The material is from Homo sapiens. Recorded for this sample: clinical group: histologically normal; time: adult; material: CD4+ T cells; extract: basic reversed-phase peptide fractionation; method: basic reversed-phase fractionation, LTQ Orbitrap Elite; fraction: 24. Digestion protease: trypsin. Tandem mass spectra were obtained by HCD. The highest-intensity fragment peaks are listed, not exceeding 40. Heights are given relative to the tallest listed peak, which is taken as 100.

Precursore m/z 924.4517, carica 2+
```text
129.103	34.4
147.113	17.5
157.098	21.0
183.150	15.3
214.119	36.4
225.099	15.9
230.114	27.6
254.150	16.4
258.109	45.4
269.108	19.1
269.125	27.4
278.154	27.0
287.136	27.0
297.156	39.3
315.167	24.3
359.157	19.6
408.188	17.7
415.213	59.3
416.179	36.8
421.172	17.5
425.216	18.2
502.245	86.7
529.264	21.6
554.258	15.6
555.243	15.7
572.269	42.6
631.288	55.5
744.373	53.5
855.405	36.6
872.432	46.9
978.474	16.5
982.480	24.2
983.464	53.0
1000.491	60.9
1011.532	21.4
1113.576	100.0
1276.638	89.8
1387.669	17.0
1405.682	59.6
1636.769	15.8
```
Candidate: (+43.01)-LGTQEYLQQLESHMK
ID confidence: 99%
Molecular formula: C79H126N22O27S; Precursor mass error: +0.3 ppm; Share of listed intensity explained: 91%; Species: Homo sapiens; Observed mass: 1846.889 Da
Labelled peaks:
```text
129.103	34.4 a1
147.113	17.5 y1
157.098	21.0 b1
183.150	15.3 ?
214.119	36.4 b2
225.099	15.9 int SH
230.114	27.6 int TQ
254.150	16.4 ?
258.109	45.4 int QE
269.108	19.1 int HM
269.125	27.4 int GTQ-H2O
278.154	27.0 y2
287.136	27.0 int GTQ
297.156	39.3 b3-H2O
315.167	24.3 b3
359.157	19.6 int TQE
408.188	17.7 ?
415.213	59.3 y3
416.179	36.8 int GTQE
421.172	17.5 int QEY
425.216	18.2 b4-H2O
502.245	86.7 y4
529.264	21.6 ?
554.258	15.6 b5-H2O
555.243	15.7 b5-NH3
572.269	42.6 b5
631.288	55.5 y5
744.373	53.5 y6
855.405	36.6 y7-NH3
872.432	46.9 y7
978.474	16.5 ?
982.480	24.2 y8-H2O
983.464	53.0 y8-NH3
1000.491	60.9 y8
1011.532	21.4 ?
1113.576	100.0 y9
1276.638	89.8 y10
1387.669	17.0 y11-H2O
1405.682	59.6 y11
1636.769	15.8 ?
```